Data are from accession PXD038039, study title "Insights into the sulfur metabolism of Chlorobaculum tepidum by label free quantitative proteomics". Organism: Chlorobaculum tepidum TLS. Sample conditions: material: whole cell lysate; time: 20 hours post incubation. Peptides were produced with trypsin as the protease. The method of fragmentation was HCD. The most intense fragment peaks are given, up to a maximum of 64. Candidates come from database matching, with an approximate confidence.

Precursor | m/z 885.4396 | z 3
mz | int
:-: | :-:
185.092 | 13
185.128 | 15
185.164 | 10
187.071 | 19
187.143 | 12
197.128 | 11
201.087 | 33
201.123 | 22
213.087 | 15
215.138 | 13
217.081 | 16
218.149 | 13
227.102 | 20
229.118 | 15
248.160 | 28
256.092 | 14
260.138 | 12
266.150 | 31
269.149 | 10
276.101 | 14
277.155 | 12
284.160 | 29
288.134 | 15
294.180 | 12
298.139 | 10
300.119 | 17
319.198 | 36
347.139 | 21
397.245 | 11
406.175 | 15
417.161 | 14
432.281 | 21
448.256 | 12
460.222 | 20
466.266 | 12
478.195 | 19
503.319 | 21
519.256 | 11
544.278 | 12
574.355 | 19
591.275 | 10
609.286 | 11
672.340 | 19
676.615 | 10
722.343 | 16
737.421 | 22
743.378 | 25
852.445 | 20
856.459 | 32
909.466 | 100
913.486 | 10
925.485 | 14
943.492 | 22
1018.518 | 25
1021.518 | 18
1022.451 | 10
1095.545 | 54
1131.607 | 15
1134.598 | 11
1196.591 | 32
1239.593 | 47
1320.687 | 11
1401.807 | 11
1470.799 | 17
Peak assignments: 248.160 = y2 | 319.198 = y3 | 432.281 = y4 | 503.319 = y5 | 574.355 = y6 | 737.421 = y7 | 852.445 = y8 | 909.466 = y9 | 1095.545 = y10 | 1196.591 = y11 | 201.123 = b2 | 943.492 = b9 | 466.266 = b5-H2O | 925.485 = b9-H2O | 266.150 = internal-PSV-H2O | 284.160 = internal-PSV | 347.139 = internal-M[+15.9949]QA | 397.245 = internal-LPSV | 460.222 = internal-IM[+15.9949]QA | 544.278 = internal-PSVIM[+15.9949] | 672.340 = internal-PSVIM[+15.9949]Q
Call: SLPSVIM[+15.9949]QAIGESETWGDYAALATK
ID confidence: very strong
PTMs: oxidation on M7
Elemental formula: C117H184N28O40S
Monoisotopic mass: 2653.2945 Da
Precursor error: +0.9 ppm
Matched intensity: 46%
Bond coverage: 12 of 24
Taxon: Chlorobaculum tepidum
Neutral mass: 2653.297 Da
Stretches of unproven order: S1-L2, P3-A9, I10-E14, T24-K25